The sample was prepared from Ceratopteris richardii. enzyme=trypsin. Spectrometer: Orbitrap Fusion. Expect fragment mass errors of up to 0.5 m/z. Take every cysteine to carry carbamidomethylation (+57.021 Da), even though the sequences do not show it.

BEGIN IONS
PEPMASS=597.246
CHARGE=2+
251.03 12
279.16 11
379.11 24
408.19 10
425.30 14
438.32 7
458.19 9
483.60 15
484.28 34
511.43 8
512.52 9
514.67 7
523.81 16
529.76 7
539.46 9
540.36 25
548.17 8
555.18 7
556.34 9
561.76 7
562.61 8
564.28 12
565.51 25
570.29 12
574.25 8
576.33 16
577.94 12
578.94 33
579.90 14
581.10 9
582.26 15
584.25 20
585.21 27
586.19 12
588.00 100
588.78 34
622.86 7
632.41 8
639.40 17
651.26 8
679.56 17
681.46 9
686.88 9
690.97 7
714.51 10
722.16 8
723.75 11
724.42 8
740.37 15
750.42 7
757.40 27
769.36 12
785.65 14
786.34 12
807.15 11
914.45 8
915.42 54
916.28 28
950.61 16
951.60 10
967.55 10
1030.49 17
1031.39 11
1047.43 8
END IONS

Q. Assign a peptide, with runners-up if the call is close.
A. {"YDEM[Oxidation]VDFMK": "firm, 99%"}

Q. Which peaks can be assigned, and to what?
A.
y3 +FMK 425.30
y4 +D 540.36
y5 +V 639.40
y6 +M[Oxidation] 786.34
y7 +E 915.42
y8 +D 1030.49
b2 +YD 279.16
b3 +E 408.19
b4 +M[Oxidation] 555.18
b6 +VD 769.36
b8 +FM 1047.43
p-H2O++ 588.00
y7 13C 916.28
y8 13C 1031.39

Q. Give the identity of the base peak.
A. m/z 588.00 represents p-H2O++, namely the whole peptide after loss of water.